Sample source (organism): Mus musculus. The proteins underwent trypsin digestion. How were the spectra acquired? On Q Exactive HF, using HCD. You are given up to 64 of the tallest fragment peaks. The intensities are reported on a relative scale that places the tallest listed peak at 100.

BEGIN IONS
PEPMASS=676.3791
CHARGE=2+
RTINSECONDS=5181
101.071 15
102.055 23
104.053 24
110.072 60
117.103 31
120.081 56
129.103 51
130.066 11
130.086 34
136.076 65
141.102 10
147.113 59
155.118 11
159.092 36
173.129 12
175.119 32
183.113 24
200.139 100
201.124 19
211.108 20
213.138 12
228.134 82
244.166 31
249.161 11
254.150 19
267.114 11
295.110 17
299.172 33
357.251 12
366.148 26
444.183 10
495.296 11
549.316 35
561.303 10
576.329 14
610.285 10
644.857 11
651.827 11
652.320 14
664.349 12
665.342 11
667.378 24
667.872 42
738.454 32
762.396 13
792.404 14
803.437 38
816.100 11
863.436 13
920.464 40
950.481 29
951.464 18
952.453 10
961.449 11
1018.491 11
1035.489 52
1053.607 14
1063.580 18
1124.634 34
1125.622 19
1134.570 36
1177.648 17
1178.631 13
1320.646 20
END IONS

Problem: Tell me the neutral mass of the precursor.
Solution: 1350.744 Da, i.e. (m/z − 1.00728) × 2.

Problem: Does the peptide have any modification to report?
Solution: No.

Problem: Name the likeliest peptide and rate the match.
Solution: LSAIFRDFLNR (95%)

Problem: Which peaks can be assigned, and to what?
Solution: F immonium 120.081; a2 173.129; y1 175.119; b2-H2O 183.113; b2 201.124; a3 244.166; b3-H2O 254.150; y4 549.316; y9^2+ 576.329; y5 664.349; prec-H2O^2+ 667.378; prec-NH3^2+ 667.872; b7 803.437; y7-NH3 950.481; b9 1063.580; b10 1177.648
Another precursor seems to contribute: VQAMYIWVDGTGEGLRCK, 3+, precursor 676.00. Ions: y1 147.113; b2 228.134; b3 299.172; y7 762.396; y9 920.464; y10 1035.489; y12 1320.646